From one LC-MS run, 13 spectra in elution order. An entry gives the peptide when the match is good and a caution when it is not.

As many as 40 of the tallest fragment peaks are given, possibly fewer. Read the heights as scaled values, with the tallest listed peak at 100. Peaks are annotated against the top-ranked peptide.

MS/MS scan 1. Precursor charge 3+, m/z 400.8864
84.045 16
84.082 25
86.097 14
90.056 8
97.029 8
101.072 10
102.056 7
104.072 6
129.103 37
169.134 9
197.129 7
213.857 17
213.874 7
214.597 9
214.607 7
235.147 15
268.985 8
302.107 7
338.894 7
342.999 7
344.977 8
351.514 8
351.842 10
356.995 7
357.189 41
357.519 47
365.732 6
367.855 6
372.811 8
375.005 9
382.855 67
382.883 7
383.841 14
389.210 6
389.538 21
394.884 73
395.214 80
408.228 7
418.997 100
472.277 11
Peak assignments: no ion series assigned
Top hit: no confident match

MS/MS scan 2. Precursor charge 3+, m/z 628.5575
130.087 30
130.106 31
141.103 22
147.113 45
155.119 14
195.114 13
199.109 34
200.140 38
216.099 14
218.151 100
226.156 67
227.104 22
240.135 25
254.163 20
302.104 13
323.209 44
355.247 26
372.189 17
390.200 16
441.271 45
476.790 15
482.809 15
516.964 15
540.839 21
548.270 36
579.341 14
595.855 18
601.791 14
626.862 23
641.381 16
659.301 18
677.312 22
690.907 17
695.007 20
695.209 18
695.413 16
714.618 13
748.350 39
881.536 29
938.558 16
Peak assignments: no ion series assigned
Top hit: none found

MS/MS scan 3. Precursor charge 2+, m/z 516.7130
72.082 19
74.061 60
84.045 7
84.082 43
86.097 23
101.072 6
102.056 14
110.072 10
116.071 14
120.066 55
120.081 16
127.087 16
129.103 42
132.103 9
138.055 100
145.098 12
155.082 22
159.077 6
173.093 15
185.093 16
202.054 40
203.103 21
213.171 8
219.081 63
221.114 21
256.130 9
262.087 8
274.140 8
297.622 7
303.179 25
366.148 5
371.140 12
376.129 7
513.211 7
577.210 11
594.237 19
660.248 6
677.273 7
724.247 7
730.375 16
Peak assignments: no ion series assigned
Top hit: not identified

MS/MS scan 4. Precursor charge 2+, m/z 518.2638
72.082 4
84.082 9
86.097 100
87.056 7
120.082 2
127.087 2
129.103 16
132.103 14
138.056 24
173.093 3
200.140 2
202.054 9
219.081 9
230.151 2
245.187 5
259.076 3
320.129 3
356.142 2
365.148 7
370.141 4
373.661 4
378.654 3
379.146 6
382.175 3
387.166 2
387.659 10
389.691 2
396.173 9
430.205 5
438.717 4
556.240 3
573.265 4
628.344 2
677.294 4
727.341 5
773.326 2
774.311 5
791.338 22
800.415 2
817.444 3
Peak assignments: K-NH3 immonium at 84.082 | L/I immonium at 86.097 | N immonium at 87.056 | y1 at 132.103 | b2 at 219.081 | TK internal at 230.151 | y2 at 245.187 | b3 at 320.129 | b7-H2O++ at 387.166 | b7-NH3++ at 387.659 | b7++ at 396.173 | b6 at 677.294 | b7-CH4SO at 727.341 | b7-H2O at 773.326 | b7-NH3 at 774.311 | b7 at 791.338 | y7-NH3 at 800.415 | y7 at 817.444
Top hit: AM[+15.9949]TKDNNLL
Confidence: 0.90

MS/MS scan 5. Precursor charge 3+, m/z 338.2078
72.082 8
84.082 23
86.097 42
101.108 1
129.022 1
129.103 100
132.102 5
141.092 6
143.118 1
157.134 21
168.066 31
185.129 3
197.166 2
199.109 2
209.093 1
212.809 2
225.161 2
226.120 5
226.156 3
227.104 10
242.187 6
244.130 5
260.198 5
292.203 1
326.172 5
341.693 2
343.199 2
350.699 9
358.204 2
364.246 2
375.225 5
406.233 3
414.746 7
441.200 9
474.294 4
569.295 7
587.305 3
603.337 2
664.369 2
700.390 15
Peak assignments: no ion series assigned
Top hit: no reliable match

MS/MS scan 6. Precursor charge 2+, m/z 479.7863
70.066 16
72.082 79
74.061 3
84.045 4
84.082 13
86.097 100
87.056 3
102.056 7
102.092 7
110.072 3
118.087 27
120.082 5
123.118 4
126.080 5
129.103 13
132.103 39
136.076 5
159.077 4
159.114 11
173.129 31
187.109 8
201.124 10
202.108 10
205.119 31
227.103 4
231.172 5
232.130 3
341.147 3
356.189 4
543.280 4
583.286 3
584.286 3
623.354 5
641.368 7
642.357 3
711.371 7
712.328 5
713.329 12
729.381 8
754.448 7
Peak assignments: P immonium at 70.066 | V immonium at 72.082 | T immonium at 74.061 | E-H2O immonium at 84.045 | K-NH3 immonium at 84.082 | L/I immonium at 86.097 | E immonium at 102.056 | y1 at 118.087 | LS-CO internal at 173.129 | y2-H2O at 187.109 | LS internal at 201.124 | y2 at 205.119 | b6-H2O at 623.354 | b6 at 641.368 | b7 at 754.448
Top hit: KKEGPTLSV
Confidence: 0.65

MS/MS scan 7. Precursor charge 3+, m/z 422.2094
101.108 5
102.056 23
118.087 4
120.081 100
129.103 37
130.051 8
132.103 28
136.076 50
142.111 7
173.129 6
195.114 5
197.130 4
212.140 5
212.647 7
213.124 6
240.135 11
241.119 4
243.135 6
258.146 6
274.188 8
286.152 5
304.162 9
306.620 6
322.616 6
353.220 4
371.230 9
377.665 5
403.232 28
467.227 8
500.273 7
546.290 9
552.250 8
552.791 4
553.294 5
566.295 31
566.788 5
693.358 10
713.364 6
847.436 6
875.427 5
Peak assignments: a1 at 101.108 | E immonium at 102.056 | y1 at 118.087 | F immonium at 120.081 | Y immonium at 136.076 | b2-CH4SO at 212.140 | y2 at 274.188 | ER internal at 286.152 | y3 at 403.232 | b4 at 552.250 | y4 at 566.295 | y5 at 713.364
Top hit: KM[+15.9949]FEFYERV
Confidence: 0.95

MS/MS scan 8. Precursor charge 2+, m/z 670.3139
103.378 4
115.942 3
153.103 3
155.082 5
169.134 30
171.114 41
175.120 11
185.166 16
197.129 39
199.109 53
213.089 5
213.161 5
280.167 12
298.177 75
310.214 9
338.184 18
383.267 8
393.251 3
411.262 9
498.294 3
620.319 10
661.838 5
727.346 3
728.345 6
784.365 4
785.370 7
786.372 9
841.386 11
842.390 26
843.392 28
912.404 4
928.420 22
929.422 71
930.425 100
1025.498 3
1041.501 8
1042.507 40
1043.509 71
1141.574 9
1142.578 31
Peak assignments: no ion series assigned
Top hit: unknown

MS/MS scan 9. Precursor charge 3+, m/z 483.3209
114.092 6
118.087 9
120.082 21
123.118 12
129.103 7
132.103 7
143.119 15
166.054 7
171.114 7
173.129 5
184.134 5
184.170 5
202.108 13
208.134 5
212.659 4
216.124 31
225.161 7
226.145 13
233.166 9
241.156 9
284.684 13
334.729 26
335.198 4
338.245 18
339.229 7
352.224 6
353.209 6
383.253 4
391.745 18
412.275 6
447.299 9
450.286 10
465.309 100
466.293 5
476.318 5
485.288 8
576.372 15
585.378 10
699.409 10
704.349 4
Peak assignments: no ion series assigned
Top hit: unknown

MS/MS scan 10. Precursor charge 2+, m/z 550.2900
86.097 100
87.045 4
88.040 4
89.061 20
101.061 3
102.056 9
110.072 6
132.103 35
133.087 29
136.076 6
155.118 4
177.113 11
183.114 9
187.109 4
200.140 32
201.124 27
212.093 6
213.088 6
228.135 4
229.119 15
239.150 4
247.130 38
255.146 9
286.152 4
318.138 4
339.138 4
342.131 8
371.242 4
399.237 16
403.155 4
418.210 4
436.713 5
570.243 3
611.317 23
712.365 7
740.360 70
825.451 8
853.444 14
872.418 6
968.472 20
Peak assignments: L/I immonium at 86.097 | D immonium at 88.040 | E immonium at 102.056 | y1 at 132.103 | a2 at 201.124 | b2 at 229.119 | y2 at 247.130 | ER internal at 286.152 | REL internal at 399.237 | b5 at 611.317 | a6 at 712.365 | b6 at 740.360 | a7 at 825.451 | b7 at 853.444 | b8 at 968.472
Top hit: VEPERELDL
Confidence: 0.85

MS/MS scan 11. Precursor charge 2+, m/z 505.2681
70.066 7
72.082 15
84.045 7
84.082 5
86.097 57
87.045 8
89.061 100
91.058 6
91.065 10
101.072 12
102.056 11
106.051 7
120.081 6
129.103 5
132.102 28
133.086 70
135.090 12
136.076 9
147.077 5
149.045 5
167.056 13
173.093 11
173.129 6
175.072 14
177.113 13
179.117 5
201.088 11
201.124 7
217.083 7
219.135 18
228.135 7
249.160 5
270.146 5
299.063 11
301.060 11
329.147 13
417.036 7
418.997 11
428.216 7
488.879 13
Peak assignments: V immonium at 72.082 | E-H2O immonium at 84.045 | L/I immonium at 86.097 | Q immonium at 101.072 | E immonium at 102.056 | y1 at 132.102 | Y immonium at 136.076 | a2 at 173.093 | b2 at 201.088 | y2-H2O at 201.124 | y2 at 219.135 | b3 at 329.147 | b4 at 428.216
Top hit: AEQVYISSL
Confidence: 0.90

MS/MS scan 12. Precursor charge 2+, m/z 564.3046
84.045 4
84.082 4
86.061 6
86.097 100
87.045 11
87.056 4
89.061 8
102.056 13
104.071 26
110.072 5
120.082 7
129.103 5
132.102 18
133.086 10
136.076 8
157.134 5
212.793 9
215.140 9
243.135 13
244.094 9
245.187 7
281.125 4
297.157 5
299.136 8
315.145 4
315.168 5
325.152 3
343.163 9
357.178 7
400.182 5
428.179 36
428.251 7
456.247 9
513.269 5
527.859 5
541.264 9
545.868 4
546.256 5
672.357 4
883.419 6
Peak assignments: E-H2O immonium at 84.045 | L/I immonium at 86.097 | N immonium at 87.056 | E immonium at 102.056 | y1 at 132.102 | a2 at 215.140 | b2 at 243.135 | NE internal at 244.094 | y2 at 245.187 | PSN-H2O internal at 281.125 | PSN internal at 299.136 | EGGV internal at 343.163 | b4 at 357.178 | PSNE internal at 428.179 | a5 at 428.251 | b5 at 456.247 | PSNEI internal at 541.264 | y6 at 672.357 | b9 at 883.419
Top hit: IEGGVPSNEIL
Confidence: 0.95

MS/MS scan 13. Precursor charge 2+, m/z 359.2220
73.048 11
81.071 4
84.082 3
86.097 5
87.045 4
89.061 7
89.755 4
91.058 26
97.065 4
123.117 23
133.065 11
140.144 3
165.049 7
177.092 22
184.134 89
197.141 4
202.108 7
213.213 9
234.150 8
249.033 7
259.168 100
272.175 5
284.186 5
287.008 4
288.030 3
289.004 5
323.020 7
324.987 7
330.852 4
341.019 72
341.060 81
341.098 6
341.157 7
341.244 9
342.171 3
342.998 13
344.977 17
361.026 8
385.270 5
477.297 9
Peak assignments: no ion series assigned
Top hit: none found

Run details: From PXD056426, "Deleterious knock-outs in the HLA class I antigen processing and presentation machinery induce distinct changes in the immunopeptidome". Biological source: Homo sapiens. Recorded for this sample: strain: HAP1; material: cultured cells; extract: HLA class I immunopeptides (W6/32 immunoprecipitation). Proteolytic digestion was not part of the sample preparation. Run on Q Exactive HF, fragmented with HCD.